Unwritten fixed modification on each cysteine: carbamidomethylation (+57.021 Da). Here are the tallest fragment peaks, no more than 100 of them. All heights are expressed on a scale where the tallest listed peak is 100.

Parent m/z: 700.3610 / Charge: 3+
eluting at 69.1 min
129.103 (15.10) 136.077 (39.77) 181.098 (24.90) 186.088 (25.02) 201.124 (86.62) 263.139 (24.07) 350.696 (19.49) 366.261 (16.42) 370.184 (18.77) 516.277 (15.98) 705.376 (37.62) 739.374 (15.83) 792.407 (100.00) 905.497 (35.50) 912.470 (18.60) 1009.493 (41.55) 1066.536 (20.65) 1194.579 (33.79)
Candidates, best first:
1. DLNSLHDLTGQLSTELQSK	highly likely, 90%
PTMs: none
Chemical formula: C88H147N25O34
Share of listed intensity explained: 70%
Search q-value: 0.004
Protein: Cell wall mannoprotein 1 (AO090023000804, Q2UGK8)
Measured neutral mass: 2098.061 Da
Peptide ends: one end was not made by the enzyme
Residues the ladder does not order: D1-T9, T14-K19
Matched peaks: y1-H2O at 129.103 | int. GQ at 186.088 | a2 at 201.124 | y6 at 705.376 | b14-H2O^2+ at 739.374 | y7 at 792.407 | y8 at 905.497 | b9 at 1009.493 | b10 at 1066.536 | b11 at 1194.579

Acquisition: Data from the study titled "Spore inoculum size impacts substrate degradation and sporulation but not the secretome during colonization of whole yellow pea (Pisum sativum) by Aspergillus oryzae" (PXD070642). Organisms in this study: Lathyrus oleraceus and Aspergillus oryzae RIB40. Recorded for this sample: material: aqueous extract of colonized pea; time: 7 days; medium: whole yellow pea (solid-state fermentation). Proteins were proteolysed with trypsin. Measured on Orbitrap Exploris 480.